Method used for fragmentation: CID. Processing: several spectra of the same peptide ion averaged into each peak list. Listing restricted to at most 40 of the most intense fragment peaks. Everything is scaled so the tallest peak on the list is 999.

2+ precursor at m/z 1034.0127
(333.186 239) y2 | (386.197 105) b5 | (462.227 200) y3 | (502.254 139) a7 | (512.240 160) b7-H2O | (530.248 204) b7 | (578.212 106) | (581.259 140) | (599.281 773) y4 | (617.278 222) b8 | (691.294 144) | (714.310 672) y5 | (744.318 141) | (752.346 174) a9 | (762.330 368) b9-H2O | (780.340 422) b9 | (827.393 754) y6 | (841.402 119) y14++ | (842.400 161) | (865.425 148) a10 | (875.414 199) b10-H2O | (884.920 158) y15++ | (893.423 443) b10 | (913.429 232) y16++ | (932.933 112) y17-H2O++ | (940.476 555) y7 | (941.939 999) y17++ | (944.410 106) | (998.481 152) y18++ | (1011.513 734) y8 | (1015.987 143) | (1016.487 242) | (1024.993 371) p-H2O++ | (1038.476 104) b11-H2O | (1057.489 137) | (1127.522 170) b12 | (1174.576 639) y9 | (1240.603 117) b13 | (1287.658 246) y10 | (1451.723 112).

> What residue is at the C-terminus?
Lysine, i.e. K.

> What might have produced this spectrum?
AIGGSGSSYLYALLDHEWK, probability 0.99